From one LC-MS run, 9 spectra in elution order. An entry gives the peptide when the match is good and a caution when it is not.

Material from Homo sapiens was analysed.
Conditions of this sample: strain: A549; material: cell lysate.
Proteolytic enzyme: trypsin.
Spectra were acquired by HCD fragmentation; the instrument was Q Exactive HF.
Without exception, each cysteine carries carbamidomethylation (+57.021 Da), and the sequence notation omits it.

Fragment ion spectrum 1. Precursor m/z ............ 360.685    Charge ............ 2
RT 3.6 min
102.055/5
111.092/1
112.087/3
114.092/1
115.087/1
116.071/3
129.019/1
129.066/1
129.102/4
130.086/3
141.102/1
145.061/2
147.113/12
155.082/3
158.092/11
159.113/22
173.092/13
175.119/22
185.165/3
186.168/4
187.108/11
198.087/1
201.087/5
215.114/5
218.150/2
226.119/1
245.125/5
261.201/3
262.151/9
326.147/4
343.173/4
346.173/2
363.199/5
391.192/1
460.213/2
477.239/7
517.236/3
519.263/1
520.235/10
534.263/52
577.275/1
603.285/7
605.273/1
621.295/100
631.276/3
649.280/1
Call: VSGNTSR (99%)
Explained intensity: 72%
Ion assignments: 112.087: R-NH3 immonium | 145.061: int(SG) | 158.092: y1-NH3 | 159.113: a2 | 175.119: y1 | 187.108: b2 | 226.119: b3-H2O | 245.125: y2-NH3 | 262.151: y2 | 346.173: y3-NH3 | 363.199: y3 | 460.213: y4-NH3 | 477.239: y4 | 517.236: y5-NH3 | 534.263: y5 | 603.285: y6-H2O | 621.295: y6

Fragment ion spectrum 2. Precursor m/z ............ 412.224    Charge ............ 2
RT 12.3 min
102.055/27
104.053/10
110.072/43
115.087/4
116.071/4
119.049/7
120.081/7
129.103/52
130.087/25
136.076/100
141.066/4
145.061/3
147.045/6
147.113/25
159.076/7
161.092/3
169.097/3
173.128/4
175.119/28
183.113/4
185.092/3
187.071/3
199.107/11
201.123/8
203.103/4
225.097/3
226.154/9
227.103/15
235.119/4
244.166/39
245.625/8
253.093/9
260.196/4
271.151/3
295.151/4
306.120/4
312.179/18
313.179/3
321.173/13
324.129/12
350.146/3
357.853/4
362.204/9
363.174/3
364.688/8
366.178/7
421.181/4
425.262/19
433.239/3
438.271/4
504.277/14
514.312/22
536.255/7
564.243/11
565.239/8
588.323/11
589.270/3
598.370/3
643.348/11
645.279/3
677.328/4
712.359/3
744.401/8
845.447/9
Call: TPAEHLR (80%); or anything else (20%)
Ion assignments: 102.055: E immonium | 110.072: H immonium | 175.119: y1 | 199.107: b2 | 313.179: y5²⁺ | 425.262: y3 | 536.255: b5

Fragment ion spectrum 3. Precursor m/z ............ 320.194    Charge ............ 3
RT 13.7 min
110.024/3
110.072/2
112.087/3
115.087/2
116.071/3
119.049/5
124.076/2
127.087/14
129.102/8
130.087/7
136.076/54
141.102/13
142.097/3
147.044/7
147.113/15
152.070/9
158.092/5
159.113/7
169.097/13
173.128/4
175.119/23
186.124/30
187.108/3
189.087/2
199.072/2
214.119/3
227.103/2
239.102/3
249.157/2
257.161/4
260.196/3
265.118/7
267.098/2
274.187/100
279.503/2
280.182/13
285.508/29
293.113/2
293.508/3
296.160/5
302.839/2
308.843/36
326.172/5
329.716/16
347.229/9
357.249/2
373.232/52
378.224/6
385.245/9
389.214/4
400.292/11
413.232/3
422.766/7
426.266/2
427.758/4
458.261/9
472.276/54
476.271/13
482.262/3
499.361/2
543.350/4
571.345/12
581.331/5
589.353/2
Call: NVVIWSIK (75%); or anything else (25%)
Ion assignments: 129.102: y1-H2O | 130.087: y1-NH3 | 147.113: y1 | 186.124: a2 | 214.119: b2 | 249.157: y6³⁺ | 260.196: y2 | 296.160: b3-NH3 | 347.229: y3 | 373.232: y6²⁺ | 422.766: y7²⁺ | 426.266: b4

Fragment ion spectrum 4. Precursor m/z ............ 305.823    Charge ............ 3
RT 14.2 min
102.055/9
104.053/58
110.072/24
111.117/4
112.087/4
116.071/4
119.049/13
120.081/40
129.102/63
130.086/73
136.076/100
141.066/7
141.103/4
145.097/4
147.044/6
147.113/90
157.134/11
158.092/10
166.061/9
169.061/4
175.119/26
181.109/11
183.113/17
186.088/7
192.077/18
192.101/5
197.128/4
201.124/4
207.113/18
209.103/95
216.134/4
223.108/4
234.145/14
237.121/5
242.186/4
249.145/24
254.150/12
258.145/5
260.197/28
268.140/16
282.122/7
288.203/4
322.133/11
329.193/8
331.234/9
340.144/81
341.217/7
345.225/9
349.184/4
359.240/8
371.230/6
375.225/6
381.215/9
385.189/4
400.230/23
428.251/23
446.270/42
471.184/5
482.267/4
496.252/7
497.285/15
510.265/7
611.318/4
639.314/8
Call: AHMMNAIK (99%)
Explained intensity: 51%
Ion assignments: 104.053: M immonium | 110.072: H immonium | 129.102: y1-H2O | 130.086: y1-NH3 | 147.113: y1 | 158.092: int(NA-CO) | 181.109: a2 | 186.088: int(NA) | 209.103: b2 | 242.186: y2-H2O | 260.197: y2 | 322.133: b3-H2O | 331.234: y3 | 340.144: b3 | 428.251: y4-NH3 | 471.184: b4

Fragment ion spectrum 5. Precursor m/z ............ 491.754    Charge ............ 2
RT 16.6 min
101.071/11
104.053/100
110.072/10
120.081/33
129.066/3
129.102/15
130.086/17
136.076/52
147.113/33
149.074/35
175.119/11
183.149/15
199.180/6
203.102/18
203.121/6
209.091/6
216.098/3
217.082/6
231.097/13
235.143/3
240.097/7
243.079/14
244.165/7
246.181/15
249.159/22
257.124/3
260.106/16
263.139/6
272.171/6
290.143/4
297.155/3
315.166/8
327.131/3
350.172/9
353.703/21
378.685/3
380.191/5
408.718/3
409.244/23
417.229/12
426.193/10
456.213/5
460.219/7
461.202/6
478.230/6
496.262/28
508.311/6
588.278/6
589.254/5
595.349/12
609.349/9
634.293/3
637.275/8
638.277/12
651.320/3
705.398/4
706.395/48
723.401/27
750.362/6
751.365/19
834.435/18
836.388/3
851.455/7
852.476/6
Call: MQQSVYVK (99%)
Explained intensity: 50%
Ion assignments: 101.071: Q immonium | 104.053: M immonium | 129.102: y1-H2O | 130.086: y1-NH3 | 136.076: Y immonium | 147.113: y1 | 216.098: int(QS) | 235.143: int(VY-CO) | 243.079: b2-NH3 | 246.181: y2 | 257.124: int(QQ) | 260.106: b2 | 263.139: int(VY) | 297.155: int(QSV-H2O) | 315.166: int(QSV) | 350.172: int(SVY) | 409.244: y3 | 417.229: y7-H2O²⁺ | 478.230: int(QSVY) | 508.311: y4 | 595.349: y5 | 705.398: y6-H2O | 723.401: y6 | 834.435: y7-NH3 | 836.388: b7 | 851.455: y7

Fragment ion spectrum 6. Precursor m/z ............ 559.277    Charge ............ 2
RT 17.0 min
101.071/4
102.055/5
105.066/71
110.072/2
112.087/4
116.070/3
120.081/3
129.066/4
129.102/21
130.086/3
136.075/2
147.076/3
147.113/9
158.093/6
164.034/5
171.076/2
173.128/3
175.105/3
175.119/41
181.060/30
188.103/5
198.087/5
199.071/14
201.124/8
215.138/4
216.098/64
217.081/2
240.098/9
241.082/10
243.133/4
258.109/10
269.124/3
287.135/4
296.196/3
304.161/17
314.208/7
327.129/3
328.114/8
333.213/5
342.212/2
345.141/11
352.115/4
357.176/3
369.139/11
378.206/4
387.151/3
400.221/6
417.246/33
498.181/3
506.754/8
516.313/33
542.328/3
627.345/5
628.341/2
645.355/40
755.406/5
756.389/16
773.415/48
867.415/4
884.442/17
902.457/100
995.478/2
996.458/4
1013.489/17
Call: SQEQEVLER (99%)
Explained intensity: 72%
Ion assignments: 101.071: Q immonium | 102.055: E immonium | 112.087: R-NH3 immonium | 158.093: y1-NH3 | 175.119: y1 | 188.103: a2 | 198.087: b2-H2O | 199.071: b2-NH3 | 215.138: int(LE-CO) | 216.098: b2 | 240.098: int(QE-H2O) | 243.133: int(LE) | 258.109: int(QE) | 287.135: y2-NH3 | 304.161: y2 | 327.129: b3-H2O | 328.114: b3-NH3 | 345.141: b3 | 357.176: int(QEV) | 369.139: int(EQE-H2O) | 378.206: y6-H2O²⁺ | 387.151: int(EQE) | 400.221: y3-NH3 | 417.246: y3 | 506.754: y8-H2O²⁺ | 516.313: y4 | 627.345: y5-H2O | 645.355: y5 | 755.406: y6-H2O | 756.389: y6-NH3 | 773.415: y6 | 884.442: y7-H2O | 902.457: y7 | 1013.489: y8-NH3

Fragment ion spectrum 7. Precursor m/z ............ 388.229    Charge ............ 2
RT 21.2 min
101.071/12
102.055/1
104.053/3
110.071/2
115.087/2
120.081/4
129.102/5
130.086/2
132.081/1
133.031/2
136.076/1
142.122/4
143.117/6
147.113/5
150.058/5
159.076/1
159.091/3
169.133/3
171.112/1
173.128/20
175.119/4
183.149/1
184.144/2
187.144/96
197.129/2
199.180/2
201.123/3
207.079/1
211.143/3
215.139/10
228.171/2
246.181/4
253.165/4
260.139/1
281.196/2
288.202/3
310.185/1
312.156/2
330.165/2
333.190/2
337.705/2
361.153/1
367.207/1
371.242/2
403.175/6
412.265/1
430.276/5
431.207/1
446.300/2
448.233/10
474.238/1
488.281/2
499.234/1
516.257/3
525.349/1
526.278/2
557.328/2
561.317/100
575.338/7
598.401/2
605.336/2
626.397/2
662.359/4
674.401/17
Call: LTDLSVK (60%); or anything else (40%)
Ion assignments: 129.102: y1-H2O | 130.086: y1-NH3 | 147.113: y1 | 173.128: int(LS-CO) | 187.144: a2 | 197.129: b2-H2O | 201.123: int(LS) | 215.139: b2 | 228.171: y2-H2O | 246.181: y2 | 312.156: b3-H2O | 330.165: b3 | 446.300: y4 | 561.317: y5

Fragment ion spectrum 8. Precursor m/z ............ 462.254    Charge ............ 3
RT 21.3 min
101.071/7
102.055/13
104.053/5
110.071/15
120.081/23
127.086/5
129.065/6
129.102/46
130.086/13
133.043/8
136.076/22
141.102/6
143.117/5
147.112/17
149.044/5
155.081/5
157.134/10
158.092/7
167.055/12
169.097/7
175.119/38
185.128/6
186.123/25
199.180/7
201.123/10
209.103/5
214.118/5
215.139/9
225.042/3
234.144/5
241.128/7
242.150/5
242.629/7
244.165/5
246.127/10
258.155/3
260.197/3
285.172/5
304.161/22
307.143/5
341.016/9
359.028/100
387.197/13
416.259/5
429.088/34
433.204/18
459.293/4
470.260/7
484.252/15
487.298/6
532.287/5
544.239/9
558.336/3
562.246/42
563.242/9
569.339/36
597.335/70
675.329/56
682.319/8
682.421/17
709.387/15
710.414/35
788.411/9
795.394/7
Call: TREPLILEEER (99%)
Explained intensity: 44%
Ion assignments: 102.055: E immonium | 158.092: y1-NH3 | 175.119: y1 | 241.128: b2-NH3 | 242.629: b4²⁺ | 258.155: b2 | 304.161: y2 | 387.197: b3 | 433.204: y3 | 484.252: b4 | 532.287: b9-H2O²⁺ | 544.239: y4-H2O | 562.246: y4 | 569.339: a5 | 597.335: b5 | 675.329: y5 | 682.421: a6 | 710.414: b6 | 788.411: y6

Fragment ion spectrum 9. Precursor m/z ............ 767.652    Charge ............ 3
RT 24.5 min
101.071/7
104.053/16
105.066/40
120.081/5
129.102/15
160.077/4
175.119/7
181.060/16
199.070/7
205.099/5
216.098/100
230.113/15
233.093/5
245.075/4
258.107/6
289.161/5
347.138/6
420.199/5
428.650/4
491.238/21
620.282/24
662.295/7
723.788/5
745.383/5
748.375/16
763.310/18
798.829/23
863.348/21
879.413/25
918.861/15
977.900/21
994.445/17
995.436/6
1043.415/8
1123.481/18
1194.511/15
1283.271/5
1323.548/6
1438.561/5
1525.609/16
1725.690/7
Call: SQMTQEASDEAEDMKEAMNR (99%)
Explained intensity: 82%
Ion assignments: 101.071: Q immonium | 104.053: M immonium | 175.119: y1 | 199.070: b2-NH3 | 205.099: int(MT-CO) | 216.098: b2 | 230.113: int(TQ) | 233.093: int(MT) | 245.075: int(DE) | 258.107: int(QE) | 289.161: y2 | 347.138: b3 | 420.199: y3 | 491.238: y4 | 620.282: y5 | 662.295: y11²⁺ | 748.375: y6 | 763.310: y13²⁺ | 798.829: y14²⁺ | 863.348: b8 | 879.413: y7 | 918.861: y16-NH3²⁺ | 977.900: y17²⁺ | 994.445: y8 | 1043.415: y18²⁺ | 1123.481: y9 | 1194.511: y10 | 1323.548: y11 | 1438.561: y12 | 1525.609: y13 | 1725.690: y15